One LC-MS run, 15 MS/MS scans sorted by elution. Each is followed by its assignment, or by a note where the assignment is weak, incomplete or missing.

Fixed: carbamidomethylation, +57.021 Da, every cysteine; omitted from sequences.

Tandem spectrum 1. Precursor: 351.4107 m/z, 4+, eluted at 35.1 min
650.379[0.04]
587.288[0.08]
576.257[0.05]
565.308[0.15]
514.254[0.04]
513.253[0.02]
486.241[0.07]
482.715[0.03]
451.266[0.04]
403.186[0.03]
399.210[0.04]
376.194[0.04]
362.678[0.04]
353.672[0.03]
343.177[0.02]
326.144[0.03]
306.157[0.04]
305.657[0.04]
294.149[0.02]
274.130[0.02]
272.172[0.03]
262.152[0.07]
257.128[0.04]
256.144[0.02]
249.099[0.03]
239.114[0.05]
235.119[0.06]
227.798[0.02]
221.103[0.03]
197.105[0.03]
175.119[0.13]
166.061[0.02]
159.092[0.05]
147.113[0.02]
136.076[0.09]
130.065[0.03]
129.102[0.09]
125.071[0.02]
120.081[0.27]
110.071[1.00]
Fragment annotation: Imm-H at 110.07; Imm-W at 159.09; y1 at 175.12; internal-HT-H2O at 221.10; b2 at 235.12; internal-HT at 239.11; y2 at 262.15; y5++ at 294.15; internal-HTS at 326.14; y6-H2O++ at 353.67; y6++ at 362.68; y3 at 399.21; b3-H2O at 403.19; y8-H2O++ at 482.72; y4 at 486.24; y5 at 587.29
Candidates, best first:
1. HPWEEHTSHSR (prob. 99%)

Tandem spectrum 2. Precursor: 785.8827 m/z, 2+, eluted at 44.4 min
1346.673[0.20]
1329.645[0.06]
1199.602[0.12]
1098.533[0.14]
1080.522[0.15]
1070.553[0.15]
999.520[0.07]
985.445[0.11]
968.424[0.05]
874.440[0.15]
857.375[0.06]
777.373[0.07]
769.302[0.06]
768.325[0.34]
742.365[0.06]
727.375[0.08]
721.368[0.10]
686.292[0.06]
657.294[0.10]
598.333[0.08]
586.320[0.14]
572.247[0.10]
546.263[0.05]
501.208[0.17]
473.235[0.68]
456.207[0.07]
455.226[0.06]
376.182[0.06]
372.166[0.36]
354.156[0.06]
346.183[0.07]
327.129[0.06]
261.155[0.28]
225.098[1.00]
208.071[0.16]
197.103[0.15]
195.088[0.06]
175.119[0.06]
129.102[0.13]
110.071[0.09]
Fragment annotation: Imm-H at 110.07; y1-H2O at 129.10; a2 at 197.10; b2 at 225.10; y2 at 261.16; internal-PDN at 327.13; b3-H2O at 354.16; b3 at 372.17; y3 at 376.18; y4-H2O at 455.23; y4-NH3 at 456.21; y4 at 473.24; b4 at 501.21; b5 at 572.25; y5 at 586.32; b6 at 686.29; y13++ at 742.37; parent-NH3++ at 777.37; b9-NH3 at 968.42; b9 at 985.45; y9 at 999.52; y10 at 1070.55; b10-H2O at 1080.52; b10 at 1098.53; y11 at 1199.60; y12-NH3 at 1329.65; y12 at 1346.67
Candidates, best first:
1. SHFEANNGKLPDNK (prob. 99%)

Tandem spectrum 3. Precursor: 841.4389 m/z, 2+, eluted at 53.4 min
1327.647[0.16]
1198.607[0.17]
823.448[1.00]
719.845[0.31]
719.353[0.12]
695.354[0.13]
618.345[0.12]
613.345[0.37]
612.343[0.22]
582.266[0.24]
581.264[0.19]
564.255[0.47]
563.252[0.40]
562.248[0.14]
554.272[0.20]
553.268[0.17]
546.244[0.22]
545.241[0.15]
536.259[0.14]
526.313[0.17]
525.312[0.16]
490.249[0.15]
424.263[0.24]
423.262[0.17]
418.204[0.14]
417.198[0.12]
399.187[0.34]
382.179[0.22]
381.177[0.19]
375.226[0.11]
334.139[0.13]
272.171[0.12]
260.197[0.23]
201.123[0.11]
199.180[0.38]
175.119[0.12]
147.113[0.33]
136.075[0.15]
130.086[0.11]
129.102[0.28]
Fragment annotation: y1-H2O at 129.10; y1-NH3 at 130.09; y1 at 147.11; a2 at 199.18; y3 at 375.23; y4 at 490.25; y5 at 618.35; b12-NH3++ at 695.35; y12-H2O++ at 719.35; y12-NH3++ at 719.85; y10 at 1198.61; y11 at 1327.65
Candidates, best first:
1. LIQESDQHLKDVEK (prob. 90%)

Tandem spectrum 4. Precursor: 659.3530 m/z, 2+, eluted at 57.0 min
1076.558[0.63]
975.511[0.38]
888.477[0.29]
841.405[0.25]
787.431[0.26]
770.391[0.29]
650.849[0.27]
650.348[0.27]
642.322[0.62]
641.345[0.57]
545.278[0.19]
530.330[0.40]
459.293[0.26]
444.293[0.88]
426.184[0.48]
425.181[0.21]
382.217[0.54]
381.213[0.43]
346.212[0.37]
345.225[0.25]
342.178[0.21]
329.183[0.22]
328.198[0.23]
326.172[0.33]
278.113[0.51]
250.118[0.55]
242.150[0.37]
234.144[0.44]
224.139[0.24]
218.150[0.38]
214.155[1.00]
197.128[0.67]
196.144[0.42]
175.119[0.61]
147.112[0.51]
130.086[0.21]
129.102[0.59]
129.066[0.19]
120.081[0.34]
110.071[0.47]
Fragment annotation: y1-H2O at 129.10; y1-NH3 at 130.09; y1 at 147.11; a2 at 214.16; y2 at 218.15; b2-H2O at 224.14; b2 at 242.15; b3-NH3 at 326.17; y3-H2O at 328.20; y3-NH3 at 329.18; y3 at 346.21; y4 at 459.29; y5 at 530.33; parent-H2O++ at 650.35; parent-H2O++ iso1 at 650.85; y7 at 787.43; b8-H2O at 841.41; y8 at 888.48; y9 at 975.51; y10 at 1076.56
Candidates, best first:
1. QLTSTQEALQAK (prob. 99%)

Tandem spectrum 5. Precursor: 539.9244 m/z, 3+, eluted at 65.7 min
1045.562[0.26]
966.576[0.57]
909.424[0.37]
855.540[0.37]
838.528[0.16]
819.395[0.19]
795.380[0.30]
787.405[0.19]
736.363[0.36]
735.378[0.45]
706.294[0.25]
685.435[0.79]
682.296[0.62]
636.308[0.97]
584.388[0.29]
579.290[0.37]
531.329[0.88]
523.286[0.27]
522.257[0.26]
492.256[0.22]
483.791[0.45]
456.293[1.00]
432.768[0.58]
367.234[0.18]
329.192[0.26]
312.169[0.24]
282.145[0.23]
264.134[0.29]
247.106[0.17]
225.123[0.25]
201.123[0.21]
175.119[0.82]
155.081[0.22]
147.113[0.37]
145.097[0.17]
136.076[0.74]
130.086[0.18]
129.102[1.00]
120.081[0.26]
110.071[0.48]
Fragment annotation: Imm-Y at 136.08; y1 at 175.12; a2 at 201.12; y3-NH3 at 312.17; y3 at 329.19; y4 at 492.26; y5 at 579.29; y6 at 636.31; y7 at 735.38
Candidates, best first:
1. IDKTDYM(ox)VGSYGPR (prob. 99%)

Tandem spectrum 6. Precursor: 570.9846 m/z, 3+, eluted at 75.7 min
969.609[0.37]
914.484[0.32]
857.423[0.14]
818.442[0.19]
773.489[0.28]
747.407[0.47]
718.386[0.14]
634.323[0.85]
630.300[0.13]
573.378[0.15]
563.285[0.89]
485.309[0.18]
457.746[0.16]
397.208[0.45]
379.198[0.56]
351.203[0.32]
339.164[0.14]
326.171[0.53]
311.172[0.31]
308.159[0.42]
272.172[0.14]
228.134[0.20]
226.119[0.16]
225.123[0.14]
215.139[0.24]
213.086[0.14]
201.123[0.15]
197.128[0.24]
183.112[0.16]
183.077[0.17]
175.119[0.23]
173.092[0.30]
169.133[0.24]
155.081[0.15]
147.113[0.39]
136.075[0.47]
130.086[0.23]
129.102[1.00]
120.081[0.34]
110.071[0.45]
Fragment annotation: y1-H2O at 129.10; y1-NH3 at 130.09; y1 at 147.11; a2 at 173.09; b2-H2O at 183.08; internal-AGV at 228.13; b4-H2O at 339.16; y9++ at 485.31; y5 at 573.38; y7 at 773.49; y9 at 969.61
Candidates, best first:
1. EAGVVNGDPVSLGIQKK (prob. 90%)

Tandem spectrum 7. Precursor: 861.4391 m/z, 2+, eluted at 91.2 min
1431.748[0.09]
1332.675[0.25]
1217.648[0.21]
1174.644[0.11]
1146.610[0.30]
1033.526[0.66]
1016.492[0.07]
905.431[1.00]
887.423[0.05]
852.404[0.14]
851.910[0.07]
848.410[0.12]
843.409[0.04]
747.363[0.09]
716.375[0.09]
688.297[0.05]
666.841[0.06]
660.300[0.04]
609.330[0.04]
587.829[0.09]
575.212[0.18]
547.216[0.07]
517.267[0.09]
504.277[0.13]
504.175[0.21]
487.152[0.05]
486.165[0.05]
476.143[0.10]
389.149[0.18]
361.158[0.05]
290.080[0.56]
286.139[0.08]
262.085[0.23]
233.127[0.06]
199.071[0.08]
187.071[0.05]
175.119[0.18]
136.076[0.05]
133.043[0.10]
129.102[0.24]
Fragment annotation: y1-H2O at 129.10; Imm-Y at 136.08; b2 at 187.07; y11++ at 587.83; y11 at 1174.64
Candidates, best first:
1. DATPYPALIKDTAMSK (prob. 60%)

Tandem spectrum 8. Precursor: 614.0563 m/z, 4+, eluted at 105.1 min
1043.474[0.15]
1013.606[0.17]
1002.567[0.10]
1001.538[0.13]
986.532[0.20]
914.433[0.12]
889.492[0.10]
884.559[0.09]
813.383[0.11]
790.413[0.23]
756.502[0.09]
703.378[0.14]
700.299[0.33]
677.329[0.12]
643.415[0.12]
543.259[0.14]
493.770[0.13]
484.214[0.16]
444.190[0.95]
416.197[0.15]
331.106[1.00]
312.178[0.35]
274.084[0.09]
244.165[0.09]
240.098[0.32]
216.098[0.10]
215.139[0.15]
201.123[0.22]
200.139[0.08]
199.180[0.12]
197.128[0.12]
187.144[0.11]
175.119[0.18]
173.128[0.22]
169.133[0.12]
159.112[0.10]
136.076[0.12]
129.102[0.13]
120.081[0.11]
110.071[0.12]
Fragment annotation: Imm-H at 110.07; a2 at 173.13; y1 at 175.12; b2 at 201.12; y2 at 312.18; y6 at 700.30; y7 at 813.38; y8 at 914.43; y9 at 1043.47
Candidates, best first:
1. LSVTGIMGHSVQTVETISEGDHR (prob. 90%)

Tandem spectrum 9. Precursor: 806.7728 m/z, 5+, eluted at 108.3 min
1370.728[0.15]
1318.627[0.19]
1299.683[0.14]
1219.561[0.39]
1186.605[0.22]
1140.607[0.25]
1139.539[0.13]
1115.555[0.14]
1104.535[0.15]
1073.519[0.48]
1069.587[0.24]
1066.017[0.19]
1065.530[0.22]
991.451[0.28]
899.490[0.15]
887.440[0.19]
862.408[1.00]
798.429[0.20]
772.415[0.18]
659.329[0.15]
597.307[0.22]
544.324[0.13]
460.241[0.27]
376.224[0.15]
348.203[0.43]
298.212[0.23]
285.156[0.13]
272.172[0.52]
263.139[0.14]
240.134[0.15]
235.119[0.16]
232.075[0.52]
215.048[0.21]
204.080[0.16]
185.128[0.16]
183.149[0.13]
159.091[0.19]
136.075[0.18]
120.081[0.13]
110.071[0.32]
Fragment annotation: Imm-H at 110.07; Imm-W at 159.09; a2 at 204.08; b2 at 232.08; y2 at 272.17; internal-NGI at 285.16; internal-ALI at 298.21; y5 at 659.33; y6 at 772.42; y7 at 887.44; y8 at 1073.52; y9 at 1186.61; y10 at 1299.68; y11 at 1370.73
Candidates, best first:
1. ACVNGIAWAPHSSCHICTAADDHQALIWDIQQMPR (prob. 90%)

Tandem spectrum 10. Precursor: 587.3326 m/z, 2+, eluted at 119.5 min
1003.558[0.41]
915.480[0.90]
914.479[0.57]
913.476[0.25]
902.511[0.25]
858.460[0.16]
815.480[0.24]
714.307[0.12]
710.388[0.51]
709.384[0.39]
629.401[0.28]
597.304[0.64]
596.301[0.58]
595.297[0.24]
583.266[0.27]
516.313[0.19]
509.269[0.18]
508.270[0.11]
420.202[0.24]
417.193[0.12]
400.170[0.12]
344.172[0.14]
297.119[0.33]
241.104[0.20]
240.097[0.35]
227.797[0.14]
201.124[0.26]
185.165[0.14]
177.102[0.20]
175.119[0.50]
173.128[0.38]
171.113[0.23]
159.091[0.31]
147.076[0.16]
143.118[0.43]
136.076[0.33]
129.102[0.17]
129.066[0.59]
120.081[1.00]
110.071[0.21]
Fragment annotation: a2 at 143.12; Imm-W at 159.09; b2 at 171.11; y1 at 175.12; y4 at 516.31; y5 at 629.40; y6 at 815.48; y7 at 902.51; y8 at 1003.56
Candidates, best first:
1. AVTSWLEVLR (prob. 99%)

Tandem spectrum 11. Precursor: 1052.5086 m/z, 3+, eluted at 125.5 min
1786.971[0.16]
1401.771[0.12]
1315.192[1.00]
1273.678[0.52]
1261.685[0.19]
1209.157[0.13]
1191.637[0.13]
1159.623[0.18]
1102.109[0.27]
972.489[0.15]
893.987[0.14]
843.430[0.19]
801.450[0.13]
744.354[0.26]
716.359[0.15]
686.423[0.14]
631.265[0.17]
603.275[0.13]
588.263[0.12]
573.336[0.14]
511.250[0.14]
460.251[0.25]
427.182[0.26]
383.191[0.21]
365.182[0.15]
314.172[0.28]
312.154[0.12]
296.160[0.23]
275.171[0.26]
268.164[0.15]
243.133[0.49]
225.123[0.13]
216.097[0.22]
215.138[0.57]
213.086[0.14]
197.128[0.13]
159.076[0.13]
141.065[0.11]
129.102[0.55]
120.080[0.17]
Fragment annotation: Imm-F at 120.08; y10 at 1191.64
Candidates, best first:
1. TPSQEGLPLEHMAGDQCIQEDLLGLTFR (prob. 60%)
Probable second peptide in the scan: ELASQPDVDGFLVGGASLKPEFVDIINAKQ, 3+, precursor 1053.22. Ions: b2 at 243.13; y2 at 275.17; b3 at 314.17; y4 at 460.25; y5 at 573.34; y6 at 686.42; y7 at 801.45; y11 at 1273.68; y12 at 1401.77; y17 at 1786.97

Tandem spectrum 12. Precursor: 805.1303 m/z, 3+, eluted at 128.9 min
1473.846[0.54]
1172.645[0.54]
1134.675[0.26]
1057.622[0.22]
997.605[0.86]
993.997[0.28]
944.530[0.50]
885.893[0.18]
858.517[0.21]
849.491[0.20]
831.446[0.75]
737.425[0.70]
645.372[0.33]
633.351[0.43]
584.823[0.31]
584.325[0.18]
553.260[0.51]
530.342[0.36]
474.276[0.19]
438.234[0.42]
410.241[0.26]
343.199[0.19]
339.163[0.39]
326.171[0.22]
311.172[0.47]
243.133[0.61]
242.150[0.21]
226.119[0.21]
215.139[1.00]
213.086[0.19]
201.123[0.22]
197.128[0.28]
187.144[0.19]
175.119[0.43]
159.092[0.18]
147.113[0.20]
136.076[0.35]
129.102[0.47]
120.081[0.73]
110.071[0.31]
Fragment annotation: Imm-H at 110.07; y1 at 175.12; a2 at 215.14; b2 at 243.13; internal-TIQ at 343.20; y13++ at 737.43; y15-NH3++ at 849.49; y9 at 997.61; y10 at 1134.68; y13 at 1473.85
Candidates, best first:
1. EILETIQLPLEHPELLSLGLR (prob. 90%)

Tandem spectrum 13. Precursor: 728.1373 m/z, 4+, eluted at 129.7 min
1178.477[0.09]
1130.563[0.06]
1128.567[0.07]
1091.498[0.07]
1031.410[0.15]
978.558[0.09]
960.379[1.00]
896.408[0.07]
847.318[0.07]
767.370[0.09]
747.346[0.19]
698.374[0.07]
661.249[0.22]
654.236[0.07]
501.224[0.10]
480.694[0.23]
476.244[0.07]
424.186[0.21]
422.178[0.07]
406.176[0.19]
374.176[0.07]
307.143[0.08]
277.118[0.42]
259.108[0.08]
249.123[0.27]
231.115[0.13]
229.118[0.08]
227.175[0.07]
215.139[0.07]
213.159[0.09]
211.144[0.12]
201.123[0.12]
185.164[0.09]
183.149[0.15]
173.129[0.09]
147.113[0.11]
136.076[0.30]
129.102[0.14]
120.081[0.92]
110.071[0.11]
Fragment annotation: Imm-H at 110.07; Imm-F at 120.08; y1-H2O at 129.10; Imm-Y at 136.08; y1 at 147.11; a2 at 185.16; y2-NH3 at 201.12; b2 at 213.16; y5 at 476.24; y8 at 767.37; y9 at 896.41; y21++ at 1130.56
Candidates, best first:
1. VLNPLLPYGPALIEHCLIESGFSGNAK (prob. 60%)

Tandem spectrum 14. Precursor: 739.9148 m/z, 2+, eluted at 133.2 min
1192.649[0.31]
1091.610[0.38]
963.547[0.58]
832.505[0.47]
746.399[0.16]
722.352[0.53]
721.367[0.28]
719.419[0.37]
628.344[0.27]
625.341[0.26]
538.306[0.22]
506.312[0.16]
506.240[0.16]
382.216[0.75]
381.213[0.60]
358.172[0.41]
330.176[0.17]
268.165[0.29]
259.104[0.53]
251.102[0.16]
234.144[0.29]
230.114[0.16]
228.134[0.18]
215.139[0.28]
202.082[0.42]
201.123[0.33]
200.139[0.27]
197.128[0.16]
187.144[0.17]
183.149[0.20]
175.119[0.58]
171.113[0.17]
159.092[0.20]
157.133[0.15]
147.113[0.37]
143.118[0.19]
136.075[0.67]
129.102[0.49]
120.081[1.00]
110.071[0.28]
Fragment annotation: Imm-F at 120.08; y1 at 175.12; b3-H2O at 268.17; y4 at 506.31; y6 at 719.42; y7 at 832.51; y8 at 963.55; y9 at 1091.61; y10 at 1192.65
Candidates, best first:
1. ATLTQMLNVIFAR isolated at M+1 (prob. 90%)

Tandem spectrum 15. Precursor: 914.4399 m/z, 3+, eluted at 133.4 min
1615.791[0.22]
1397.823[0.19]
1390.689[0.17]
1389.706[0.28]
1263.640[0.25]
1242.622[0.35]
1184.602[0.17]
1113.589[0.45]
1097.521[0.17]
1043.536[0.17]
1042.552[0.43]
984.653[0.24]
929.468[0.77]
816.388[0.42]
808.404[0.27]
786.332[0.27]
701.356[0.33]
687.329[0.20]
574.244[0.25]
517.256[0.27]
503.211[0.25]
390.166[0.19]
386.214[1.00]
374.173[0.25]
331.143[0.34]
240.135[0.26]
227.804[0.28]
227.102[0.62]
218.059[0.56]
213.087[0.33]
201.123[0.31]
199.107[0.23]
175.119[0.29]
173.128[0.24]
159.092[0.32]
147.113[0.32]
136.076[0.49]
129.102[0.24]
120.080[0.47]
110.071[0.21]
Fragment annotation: Imm-F at 120.08; Imm-Y at 136.08; y1 at 175.12; a2 at 201.12; y4 at 517.26
Candidates, best first:
1. DLNSLFTPDYELLTENDMLPNMR (prob. 60%)

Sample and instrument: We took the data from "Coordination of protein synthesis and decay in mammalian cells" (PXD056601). The sample analysed here came from Mus musculus. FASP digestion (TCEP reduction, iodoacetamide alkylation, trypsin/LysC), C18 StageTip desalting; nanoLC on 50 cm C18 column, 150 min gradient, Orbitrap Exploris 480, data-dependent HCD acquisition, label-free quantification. enzyme=trypsin. The fragmentation method was HCD, and the measurements were made on Orbitrap Exploris 480.